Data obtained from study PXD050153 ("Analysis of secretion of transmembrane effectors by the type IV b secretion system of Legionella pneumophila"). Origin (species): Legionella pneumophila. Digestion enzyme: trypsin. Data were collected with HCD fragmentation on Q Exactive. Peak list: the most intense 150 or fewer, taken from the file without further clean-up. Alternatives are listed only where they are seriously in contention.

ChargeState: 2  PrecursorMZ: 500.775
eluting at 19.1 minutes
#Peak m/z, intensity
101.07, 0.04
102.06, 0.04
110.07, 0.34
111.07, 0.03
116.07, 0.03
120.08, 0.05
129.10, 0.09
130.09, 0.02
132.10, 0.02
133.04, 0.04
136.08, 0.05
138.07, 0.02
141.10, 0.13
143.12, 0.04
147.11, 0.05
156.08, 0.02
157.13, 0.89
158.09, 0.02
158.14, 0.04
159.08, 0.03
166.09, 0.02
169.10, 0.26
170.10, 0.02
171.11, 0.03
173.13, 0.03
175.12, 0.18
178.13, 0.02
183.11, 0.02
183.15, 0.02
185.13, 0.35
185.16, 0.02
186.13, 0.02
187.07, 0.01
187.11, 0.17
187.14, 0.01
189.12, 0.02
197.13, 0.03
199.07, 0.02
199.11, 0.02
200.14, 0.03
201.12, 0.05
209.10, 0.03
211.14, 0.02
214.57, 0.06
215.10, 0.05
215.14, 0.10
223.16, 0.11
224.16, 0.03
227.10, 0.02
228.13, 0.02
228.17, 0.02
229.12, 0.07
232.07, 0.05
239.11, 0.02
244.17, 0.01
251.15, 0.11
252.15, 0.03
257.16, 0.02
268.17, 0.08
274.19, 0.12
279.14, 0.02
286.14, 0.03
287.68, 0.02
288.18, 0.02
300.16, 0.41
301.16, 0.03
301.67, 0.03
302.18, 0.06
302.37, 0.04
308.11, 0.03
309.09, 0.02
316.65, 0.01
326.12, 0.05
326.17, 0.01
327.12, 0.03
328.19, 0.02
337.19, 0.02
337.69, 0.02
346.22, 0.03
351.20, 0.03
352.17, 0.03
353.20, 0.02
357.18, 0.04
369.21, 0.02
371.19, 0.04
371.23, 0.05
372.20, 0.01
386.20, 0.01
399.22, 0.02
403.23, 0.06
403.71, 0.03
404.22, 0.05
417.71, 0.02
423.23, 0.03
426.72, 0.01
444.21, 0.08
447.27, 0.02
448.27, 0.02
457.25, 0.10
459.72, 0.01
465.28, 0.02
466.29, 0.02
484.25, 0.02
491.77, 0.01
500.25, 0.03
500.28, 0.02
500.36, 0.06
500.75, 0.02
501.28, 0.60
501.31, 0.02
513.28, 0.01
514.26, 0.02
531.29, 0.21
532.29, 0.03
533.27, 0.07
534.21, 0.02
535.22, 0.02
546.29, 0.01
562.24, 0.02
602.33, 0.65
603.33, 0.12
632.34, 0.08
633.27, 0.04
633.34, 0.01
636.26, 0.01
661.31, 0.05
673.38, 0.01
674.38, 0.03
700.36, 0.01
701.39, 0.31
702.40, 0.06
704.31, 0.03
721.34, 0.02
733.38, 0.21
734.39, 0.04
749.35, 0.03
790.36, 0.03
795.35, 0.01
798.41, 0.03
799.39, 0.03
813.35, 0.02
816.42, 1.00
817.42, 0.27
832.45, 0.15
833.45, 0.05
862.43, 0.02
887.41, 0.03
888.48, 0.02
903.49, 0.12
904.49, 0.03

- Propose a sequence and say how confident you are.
  PAVTVEAGTR
Confidence: secure, 99%
Could also be: none found

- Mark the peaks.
  - 175.12: y1
- 404.22: y4
- 533.27: y5
- 632.34: y6
- 733.38: y7
- 832.45: y8
- 903.49: y9
- 169.10: b2
- 268.17: b3
- 369.21: b4
- 158.09: y1-NH3
- 351.20: b4-H2O
- 141.10: a2
- 491.77: prec-H2O++
- 102.06: imm. E
- 170.10: b2 isotope
- 633.34: y6 isotope
- 734.39: y7 isotope
- 833.45: y8 isotope
- 904.49: y9 isotope

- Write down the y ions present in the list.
  y1, y4, y5, y6, y7, y8 and y9.

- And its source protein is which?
  FAD-binding oxidoreductase (JBJ86_01500, A0AAN5PE97), residues 193 to 202.